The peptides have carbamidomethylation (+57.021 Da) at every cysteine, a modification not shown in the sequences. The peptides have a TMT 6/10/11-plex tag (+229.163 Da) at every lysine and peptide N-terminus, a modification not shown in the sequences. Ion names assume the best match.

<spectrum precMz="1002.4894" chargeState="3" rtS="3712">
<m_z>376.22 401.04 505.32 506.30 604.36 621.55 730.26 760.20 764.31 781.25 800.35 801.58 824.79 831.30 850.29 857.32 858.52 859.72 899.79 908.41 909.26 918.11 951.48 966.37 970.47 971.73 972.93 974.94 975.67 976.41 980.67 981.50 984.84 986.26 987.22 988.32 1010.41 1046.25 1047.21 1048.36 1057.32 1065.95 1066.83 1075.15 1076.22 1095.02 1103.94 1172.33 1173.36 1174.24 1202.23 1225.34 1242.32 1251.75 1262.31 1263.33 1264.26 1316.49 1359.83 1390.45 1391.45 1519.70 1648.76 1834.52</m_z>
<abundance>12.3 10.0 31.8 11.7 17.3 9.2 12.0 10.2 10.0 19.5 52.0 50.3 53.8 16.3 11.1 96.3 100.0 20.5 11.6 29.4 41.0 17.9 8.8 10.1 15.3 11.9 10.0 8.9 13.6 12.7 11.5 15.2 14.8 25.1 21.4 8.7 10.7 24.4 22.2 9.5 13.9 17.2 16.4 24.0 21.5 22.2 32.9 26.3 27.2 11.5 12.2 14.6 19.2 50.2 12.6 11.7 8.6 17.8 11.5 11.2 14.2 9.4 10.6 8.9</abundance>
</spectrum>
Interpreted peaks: 858.52 is b14-H2O++, 857.32 is y6, 824.79 is b13++, 800.35 is y5, 1103.94 is b19++, 505.32 is y2, 908.41 is b15-H2O++, 1172.33 is y9, 986.26 is y7, 1046.25 is b8, 1075.15 is b18++, 918.11 is b7, 604.36 is y3, 1065.95 is b18-H2O++, 831.30 is b6, 1057.32 is y8, 1262.31 is b10, 376.22 is y1, 730.26 is b5, 506.30 is y2 M+1, 1263.33 is b10 M+1, 980.67 is y16++, 1390.45 is b11, 1010.41 is b17++, 760.20 is b12++, 974.94 is b16++
Sequence: DSPSNTSQSEQQESVDAEGPVVEK, probability 99%
Mods: only the fixed ones | Elemental formula: C118[13C]8H203N31[15N]2O51 | Backbone bonds with an ion: 16 of 23 | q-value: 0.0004 | Protein match: Chromodomain-helicase-DNA-binding protein 7 (CHD7, Q9P2D1) | Protein positions: 781-804

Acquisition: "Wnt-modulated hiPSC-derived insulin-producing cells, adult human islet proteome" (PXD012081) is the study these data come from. The sample originates from Homo sapiens. Sample details: run type: fraction series; material: hiPSC-derived pancreatic endocrine cells and adult pancreatic islets (mixed in TMT pool); extract: basic pH reversed-phase peptide fraction. Proteolysis: trypsin. Acquired on Orbitrap Fusion with CID. Fragment masses are of low resolution, good to about 0.5 m/z.